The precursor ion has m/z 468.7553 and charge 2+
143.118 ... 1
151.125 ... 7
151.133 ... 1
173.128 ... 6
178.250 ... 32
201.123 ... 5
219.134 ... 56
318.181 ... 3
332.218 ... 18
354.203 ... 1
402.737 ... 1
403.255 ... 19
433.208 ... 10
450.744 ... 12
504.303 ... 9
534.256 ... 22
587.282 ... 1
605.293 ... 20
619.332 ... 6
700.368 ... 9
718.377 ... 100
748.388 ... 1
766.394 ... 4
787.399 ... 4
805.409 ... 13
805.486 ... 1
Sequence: GLFDTAISL
Estimated confidence: firm
Lower-ranked matches: none
Modifications: none
Chemical formula: C43H69N9O14
Calculated monoisotopic mass: 935.4964 Da
Mass error: -0.4 ppm
Matched intensity: 83%
Bond coverage: 7 of 8
Protein's organism: Homo sapiens
Neutral mass: 935.496 Da
Marked peaks: 143.118 -> a(2); 201.123 -> y(2)-H2O; 219.134 -> y(2); 318.181 -> b(3); 332.218 -> y(3); 403.255 -> y(4); 433.208 -> b(4); 504.303 -> y(5); 534.256 -> b(5); 587.282 -> b(6)-H2O; 605.293 -> b(6); 619.332 -> y(6); 700.368 -> b(7)-H2O; 718.377 -> b(7); 748.388 -> y(7)-H2O; 766.394 -> y(7); 787.399 -> b(8)-H2O; 805.409 -> b(8)

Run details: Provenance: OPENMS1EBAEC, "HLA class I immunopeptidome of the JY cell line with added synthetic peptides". Organism(s): Homo sapiens. Recorded for this sample: strain: JY cell line. The peptides were analyzed without enzymatic digestion. For these spectra the fragmentation method was CID.